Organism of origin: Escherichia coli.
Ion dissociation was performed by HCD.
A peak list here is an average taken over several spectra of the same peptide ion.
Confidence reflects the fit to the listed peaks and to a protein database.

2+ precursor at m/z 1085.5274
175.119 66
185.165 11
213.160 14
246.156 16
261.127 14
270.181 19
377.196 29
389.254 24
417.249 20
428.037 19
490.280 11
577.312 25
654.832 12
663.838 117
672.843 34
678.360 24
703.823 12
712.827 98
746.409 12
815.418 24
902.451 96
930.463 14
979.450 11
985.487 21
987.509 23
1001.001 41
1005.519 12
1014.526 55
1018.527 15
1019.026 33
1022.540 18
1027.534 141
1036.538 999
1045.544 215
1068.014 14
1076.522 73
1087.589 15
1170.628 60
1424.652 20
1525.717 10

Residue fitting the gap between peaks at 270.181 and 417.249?
Observed 147.068, residue mass 147.068, matched to phenylalanine (F).

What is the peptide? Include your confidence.
1. VLGFITDAGGRT[+79.9663]SHTSIMAR (prob. 90%)
2. VLGFITDAGGRTS[+79.9663]HTSIMAR (prob. 10%)
The peaks do not settle the modification site.

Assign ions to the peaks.
175.119 (y1), 185.165 (a2), 213.160 (b2), 246.156 (y2), 270.181 (b3), 377.196 (y3), 389.254 (a4), 417.249 (b4), 490.280 (y4), 577.312 (y5), 663.838 (y13-98^2), 678.360 (y6), 703.823 (y13-18^2), 712.827 (y13^2), 746.409 (b7), 815.418 (y7), 902.451 (y8), 930.463 (y18-98^2), 979.450 (y18^2), 985.487 (y9-98), 1036.538 (precursor-98^2), 1076.522 (precursor-18^2), 1087.589 (b11), 1170.628 (b12-98), 1424.652 (y13)

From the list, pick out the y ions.
y1, y2, y3, y4, y5, y6, y7, y8, y13 and y18.

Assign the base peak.
m/z: 1036.538 | Ion: precursor-98^2 | Description: the whole peptide after loss of phosphoric acid

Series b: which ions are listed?
b2, b3, b4, b7 and b11.

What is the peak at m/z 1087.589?
The ion b11 gives the peak at m/z 1087.589; it corresponds to the first 11 residues (VLGFITDAGGR), charge 1+.